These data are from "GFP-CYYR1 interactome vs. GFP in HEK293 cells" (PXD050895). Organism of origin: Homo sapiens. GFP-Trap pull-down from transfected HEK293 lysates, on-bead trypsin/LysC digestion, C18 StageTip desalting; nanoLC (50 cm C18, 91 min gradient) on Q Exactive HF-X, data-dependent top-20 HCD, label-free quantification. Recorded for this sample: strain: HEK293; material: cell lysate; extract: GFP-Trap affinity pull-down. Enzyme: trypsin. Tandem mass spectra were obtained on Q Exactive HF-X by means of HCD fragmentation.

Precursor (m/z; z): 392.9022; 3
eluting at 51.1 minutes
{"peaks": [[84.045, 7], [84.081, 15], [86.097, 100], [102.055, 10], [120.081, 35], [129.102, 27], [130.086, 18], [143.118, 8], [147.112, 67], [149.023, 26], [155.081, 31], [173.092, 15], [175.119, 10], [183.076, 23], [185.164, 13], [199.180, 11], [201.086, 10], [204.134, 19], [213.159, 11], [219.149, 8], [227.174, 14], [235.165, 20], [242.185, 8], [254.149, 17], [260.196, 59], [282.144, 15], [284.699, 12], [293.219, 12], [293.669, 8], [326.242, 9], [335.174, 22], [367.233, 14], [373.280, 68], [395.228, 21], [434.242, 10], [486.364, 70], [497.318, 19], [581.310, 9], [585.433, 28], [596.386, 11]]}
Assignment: AGRVLVFVMGK 99%
Modified residues: none
Elemental formula: C54H93N15O12S
Monoisotopic mass: 1175.6849 Da
Mass error: -0.1 ppm
Backbone bonds with an ion: 6 of 10
Organism: Homo sapiens
Stretches of unproven order: A1-L5
Peak assignments:
147.112: y1 +K
204.134: y2 +G
335.174: y3 +M
434.242: y4 +V
581.310: y5 +F
497.318: b5
596.386: b6 +V
129.102: y1-H2O
130.086: y1-NH3
84.081: Imm-K-NH3
86.097: Imm-L/I
120.081: Imm-F